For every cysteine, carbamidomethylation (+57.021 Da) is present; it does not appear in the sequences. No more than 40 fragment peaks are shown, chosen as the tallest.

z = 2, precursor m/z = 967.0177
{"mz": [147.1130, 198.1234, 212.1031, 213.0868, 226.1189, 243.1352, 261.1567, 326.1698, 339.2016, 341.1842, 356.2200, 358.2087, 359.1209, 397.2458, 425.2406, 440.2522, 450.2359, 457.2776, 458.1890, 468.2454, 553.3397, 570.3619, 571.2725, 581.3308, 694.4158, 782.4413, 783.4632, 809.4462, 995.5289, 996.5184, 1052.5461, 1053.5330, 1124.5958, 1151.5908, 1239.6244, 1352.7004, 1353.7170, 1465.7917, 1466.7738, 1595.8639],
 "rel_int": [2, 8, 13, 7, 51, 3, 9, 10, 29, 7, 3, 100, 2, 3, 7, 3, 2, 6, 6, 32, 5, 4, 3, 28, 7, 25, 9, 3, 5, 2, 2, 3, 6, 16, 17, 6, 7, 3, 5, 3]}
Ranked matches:
#1 PQLELIDENVPDLVPNK - very strong
Precursor mass error: +0.2 ppm
Matched intensity: 91%
Cleavages seen: 12 of 16
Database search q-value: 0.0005
Measured neutral mass: 1932.021 Da
Annotated peaks:
ion	m/z
y1 +K	147.1130
y2 +N	261.1567
y3 +P	358.2087
y4 +V	457.2776
y5 +L	570.3619
y7 +PD	782.4413
y10 +ENV	1124.5958
y11 +D	1239.6244
y12 +I	1352.7004
y13 +L	1465.7917
b2 +PQ	226.1189
b3 +L	339.2016
b4 +E	468.2454
b5 +L	581.3308
b6 +I	694.4158
b7 +D	809.4462
b10 +ENV	1151.5908
y3-NH3	341.1842
y4-NH3	440.2522
y5-NH3	553.3397
b4-H2O	450.2359
a2	198.1234
internal PN	212.1031
internal PD	213.0868
internal LE	243.1352
internal PDL	326.1698
internal LEL	356.2200
internal DEN	359.1209
internal VPDL	425.2406
internal DENV	458.1890

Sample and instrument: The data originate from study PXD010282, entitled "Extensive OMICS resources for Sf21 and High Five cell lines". The study covers Spodoptera frugiperda and Trichoplusia ni. Conditions of this sample: strain: High Five; material: cells; extract: tryptic peptides, high pH reversed-phase prefractionated; method: MaxQuant Andromeda peak list, HCD FTMS. Cleavage enzyme: trypsin. Multiply charged fragments may be listed at their singly charged m/z, since the data were charge-deconvoluted.